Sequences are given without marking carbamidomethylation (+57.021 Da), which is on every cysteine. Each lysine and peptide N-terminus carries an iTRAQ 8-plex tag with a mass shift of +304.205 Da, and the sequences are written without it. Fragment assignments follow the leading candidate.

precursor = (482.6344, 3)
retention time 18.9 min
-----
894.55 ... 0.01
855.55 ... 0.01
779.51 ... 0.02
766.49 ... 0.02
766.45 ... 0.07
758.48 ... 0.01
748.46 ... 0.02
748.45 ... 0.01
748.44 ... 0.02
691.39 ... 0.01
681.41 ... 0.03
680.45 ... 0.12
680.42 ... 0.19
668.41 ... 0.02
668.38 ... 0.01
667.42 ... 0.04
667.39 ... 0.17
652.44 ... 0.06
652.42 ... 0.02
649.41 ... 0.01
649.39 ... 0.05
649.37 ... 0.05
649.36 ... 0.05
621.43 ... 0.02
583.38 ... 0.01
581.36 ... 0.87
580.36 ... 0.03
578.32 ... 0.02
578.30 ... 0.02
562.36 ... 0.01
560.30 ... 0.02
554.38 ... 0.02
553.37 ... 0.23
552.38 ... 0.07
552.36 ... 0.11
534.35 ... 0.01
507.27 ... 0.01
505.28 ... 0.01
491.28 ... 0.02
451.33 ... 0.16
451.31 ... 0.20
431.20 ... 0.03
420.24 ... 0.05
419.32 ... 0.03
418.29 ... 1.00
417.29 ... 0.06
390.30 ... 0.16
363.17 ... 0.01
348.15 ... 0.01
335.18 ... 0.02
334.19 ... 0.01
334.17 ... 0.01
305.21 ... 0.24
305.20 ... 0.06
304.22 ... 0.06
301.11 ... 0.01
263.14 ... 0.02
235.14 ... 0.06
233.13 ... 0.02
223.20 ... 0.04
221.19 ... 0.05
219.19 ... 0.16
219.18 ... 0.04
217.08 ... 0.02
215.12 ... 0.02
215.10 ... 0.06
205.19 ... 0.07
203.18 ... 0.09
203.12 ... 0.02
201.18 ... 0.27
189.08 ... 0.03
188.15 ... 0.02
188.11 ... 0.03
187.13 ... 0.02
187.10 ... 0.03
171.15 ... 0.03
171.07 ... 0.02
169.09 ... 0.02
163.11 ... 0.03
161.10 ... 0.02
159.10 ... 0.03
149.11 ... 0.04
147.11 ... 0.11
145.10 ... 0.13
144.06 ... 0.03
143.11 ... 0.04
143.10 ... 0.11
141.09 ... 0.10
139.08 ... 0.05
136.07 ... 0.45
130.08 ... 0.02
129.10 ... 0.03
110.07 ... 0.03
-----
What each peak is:
451.31	y1
552.36	y2
667.39	y3
766.45	y4
418.29	b1
581.36	b2
680.42	b3
779.51	b4
534.35	y2-18
649.37	y3-18
748.45	y4-18
390.30	a1
553.37	a2
652.44	a3
215.10	VD internal
136.07	imm(Y)
305.21	cleaved tag
Putative peptide: IYVVDTK (99%)
Chemical formula: C53[13C]14H112N14[15N]2O18
Theoretical neutral mass: 1444.8751 Da
Intensity explained: 56%
Cleavages seen: 6 of 6
Residues whose order the peaks leave open: none

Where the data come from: The sample was sourced from Arachis hypogaea. Conditions of this sample: run type: fraction series; material: shell; extract: high-pH reversed-phase peptide fraction; itraq channels: mixed treatment conditions. Cleavage enzyme: trypsin. The mass spectrometer used for acquisition was TripleTOF 5600.